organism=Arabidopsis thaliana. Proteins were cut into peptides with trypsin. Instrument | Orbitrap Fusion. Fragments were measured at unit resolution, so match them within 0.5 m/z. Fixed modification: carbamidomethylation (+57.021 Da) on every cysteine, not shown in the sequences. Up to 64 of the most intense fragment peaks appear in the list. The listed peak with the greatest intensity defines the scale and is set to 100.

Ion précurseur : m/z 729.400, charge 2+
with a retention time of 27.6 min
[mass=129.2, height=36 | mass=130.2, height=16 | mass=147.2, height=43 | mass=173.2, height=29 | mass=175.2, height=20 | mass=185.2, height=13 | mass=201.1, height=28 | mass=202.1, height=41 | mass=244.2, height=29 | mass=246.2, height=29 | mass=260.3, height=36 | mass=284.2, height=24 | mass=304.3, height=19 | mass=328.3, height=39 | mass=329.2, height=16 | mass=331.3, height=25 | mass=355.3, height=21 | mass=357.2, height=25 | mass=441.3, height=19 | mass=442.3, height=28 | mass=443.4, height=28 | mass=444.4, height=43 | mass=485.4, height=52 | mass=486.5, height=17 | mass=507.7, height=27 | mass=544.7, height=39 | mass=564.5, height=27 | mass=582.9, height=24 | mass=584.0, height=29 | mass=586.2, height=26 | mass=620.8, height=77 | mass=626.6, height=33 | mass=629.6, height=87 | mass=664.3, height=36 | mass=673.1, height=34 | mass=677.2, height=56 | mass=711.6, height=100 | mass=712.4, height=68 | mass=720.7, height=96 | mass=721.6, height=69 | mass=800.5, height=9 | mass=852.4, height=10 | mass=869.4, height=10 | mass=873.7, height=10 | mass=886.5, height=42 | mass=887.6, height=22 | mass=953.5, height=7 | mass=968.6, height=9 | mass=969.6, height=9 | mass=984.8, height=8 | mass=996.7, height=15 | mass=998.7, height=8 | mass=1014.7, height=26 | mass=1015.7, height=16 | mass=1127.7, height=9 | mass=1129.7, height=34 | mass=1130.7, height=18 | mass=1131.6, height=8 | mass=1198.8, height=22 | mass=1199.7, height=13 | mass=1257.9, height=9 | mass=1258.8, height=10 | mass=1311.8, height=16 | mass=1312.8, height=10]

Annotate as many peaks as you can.
y1+ 147.2, y2+ 260.3, y3+ 331.3, y9+ 1014.7, y10+ 1129.7, y11++ 629.6, b2+ 201.1, b3+ 329.2, b10+ 1127.7, b10++ 564.5, b11+ 1198.8, b12+ 1311.8, y1-H2O+ 129.2, a2+ 173.2, y4+ or b4+ 444.4, y8+ or b8+ 886.5, y9-H2O+ or b9-H2O+ 996.7, parent-H2O++ 720.7, y9+ isotope 1015.7, y10+ isotope 1130.7, b11+ isotope 1199.7, b12+ isotope 1312.8

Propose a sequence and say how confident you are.
SLQDKDAQQLALK
Assignment confidence: secure